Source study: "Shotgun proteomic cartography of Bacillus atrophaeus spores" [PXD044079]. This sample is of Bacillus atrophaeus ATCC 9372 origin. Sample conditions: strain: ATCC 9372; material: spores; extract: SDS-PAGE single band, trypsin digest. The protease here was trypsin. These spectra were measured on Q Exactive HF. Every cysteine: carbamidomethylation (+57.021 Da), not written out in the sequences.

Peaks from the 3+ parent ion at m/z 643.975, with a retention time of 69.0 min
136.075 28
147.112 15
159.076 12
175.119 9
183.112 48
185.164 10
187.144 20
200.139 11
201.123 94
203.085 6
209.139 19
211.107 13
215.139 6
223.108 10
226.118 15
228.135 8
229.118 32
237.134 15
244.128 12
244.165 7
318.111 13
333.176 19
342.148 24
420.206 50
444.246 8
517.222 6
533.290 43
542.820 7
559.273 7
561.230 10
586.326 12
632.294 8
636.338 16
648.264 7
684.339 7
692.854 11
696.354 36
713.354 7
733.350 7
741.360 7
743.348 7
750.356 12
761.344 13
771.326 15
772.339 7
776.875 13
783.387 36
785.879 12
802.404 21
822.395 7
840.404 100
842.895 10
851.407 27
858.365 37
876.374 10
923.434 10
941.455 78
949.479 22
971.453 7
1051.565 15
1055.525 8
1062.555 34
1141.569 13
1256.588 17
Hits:
1) EVMADKDSLTGSYLSGEK (99%)
PTMs: none
Elemental formula: C81H132N20O32S
Theoretical neutral mass: 1928.9037 Da
Matched intensity: 70%
Bond coverage: 15 of 17
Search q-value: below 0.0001
Source protein: UvrABC system protein A (uvrA, A0ABM5M1K5)
Species: Bacillus atrophaeus
Neutral mass: 1928.903 Da
Residues the ladder does not order: E1-V2, G16-E17
Matched peaks:
m/z 136.08: immonium Y
m/z 147.11: y1
m/z 159.08: int. TG
m/z 187.14: int. LT-CO
m/z 201.12: a2
m/z 203.09: int. MA
m/z 211.11: b2-H2O
m/z 215.14: int. LT
m/z 229.12: b2
m/z 244.13: int. DK
m/z 318.11: int. MAD
m/z 333.18: y3
m/z 342.15: b3-H2O
m/z 420.21: y4
m/z 444.25: int. KDSL
m/z 533.29: y5
m/z 684.34: y13-NH3²⁺
m/z 692.85: y13²⁺
m/z 696.35: y6
m/z 741.36: y14-H2O²⁺
m/z 750.36: y14²⁺
m/z 771.33: b7-H2O
m/z 776.88: y15-H2O²⁺
m/z 783.39: y7
m/z 785.88: y15²⁺
m/z 822.40: y8-H2O
m/z 840.40: y8
m/z 842.90: y16-NH3²⁺
m/z 851.41: y16²⁺
m/z 858.37: b8-H2O
m/z 876.37: b8
m/z 923.43: y9-H2O
m/z 941.46: y9
m/z 971.45: b9-H2O
m/z 1141.57: y11
m/z 1256.59: y12